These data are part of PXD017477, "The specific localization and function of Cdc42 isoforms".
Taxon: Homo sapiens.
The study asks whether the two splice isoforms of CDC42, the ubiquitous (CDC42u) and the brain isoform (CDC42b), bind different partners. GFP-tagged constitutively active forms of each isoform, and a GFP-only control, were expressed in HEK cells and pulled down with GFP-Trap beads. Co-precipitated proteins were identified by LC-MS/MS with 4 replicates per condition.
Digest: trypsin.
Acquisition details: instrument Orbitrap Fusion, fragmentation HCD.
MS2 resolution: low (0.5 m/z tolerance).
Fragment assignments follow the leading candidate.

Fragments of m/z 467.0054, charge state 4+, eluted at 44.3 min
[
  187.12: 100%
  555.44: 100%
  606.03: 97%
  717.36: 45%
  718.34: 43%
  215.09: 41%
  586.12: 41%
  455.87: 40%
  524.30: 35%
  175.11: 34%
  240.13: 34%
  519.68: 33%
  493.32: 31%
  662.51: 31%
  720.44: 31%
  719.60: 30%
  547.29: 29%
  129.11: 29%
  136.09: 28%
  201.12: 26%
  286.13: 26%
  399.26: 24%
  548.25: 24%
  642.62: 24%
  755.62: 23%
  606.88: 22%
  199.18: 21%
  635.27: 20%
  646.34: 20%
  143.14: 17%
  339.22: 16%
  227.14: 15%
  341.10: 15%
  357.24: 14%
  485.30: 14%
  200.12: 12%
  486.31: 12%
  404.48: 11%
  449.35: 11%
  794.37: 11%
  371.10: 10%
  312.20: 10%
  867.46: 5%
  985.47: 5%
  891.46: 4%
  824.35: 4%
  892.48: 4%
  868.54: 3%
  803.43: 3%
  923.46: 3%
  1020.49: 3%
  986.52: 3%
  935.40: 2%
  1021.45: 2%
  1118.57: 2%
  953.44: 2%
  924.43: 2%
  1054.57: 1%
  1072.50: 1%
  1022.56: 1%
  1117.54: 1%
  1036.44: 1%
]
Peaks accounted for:
- 175.11: y1
- 455.87: y7(2+)
- 519.68: y8(2+)
- 555.44: y9(2+)
- 606.03: y10(2+)
- 404.48: y10(3+)
- 662.51: y11(2+)
- 719.60: y12(2+)
- 755.62: y13(2+)
- 129.11: b2(2+)
- 1020.49: y8-H2O
- 240.13: b2-NH3
- 339.22: b3-NH3
- 524.30: b5-H2O
- 399.26: y6(2+) or a4
- 1021.45: y8-H2O 13C
Shortlist:
* QQVADLTAQLHELSRR (0.99)
PTMs: none
Molecular formula: C78H133N27O26
Theoretical neutral mass: 1863.9915 Da
Mass error: +0.5 ppm
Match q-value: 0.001
Organism: Homo sapiens
Neutral mass: 1863.992 Da